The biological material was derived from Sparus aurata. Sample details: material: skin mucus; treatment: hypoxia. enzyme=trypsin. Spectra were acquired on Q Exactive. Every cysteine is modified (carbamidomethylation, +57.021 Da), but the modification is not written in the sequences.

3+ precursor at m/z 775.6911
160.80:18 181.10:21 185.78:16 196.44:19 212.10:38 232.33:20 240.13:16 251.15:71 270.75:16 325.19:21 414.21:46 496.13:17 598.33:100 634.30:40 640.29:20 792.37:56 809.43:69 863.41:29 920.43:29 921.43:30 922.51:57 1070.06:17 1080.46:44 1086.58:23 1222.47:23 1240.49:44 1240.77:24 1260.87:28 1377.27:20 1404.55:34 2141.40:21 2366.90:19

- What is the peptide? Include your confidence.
    IHYIAPNIYCCGAGTAADTEK: 99%

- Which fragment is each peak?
  212.10  internal-PN
251.15  b2
325.19  internal-PNI
414.21  b3
598.33  b5
634.30  y6
792.37  y8
809.43  b7
863.41  y9
920.43  y10
921.43  y10 iso1
922.51  b8
1080.46  y11
1222.47  y12-H2O
1240.49  y12

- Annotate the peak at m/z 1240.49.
  At m/z 1240.49 the ion is y12, which denotes the last 12 residues (CCGAGTAADTEK), charge 1+.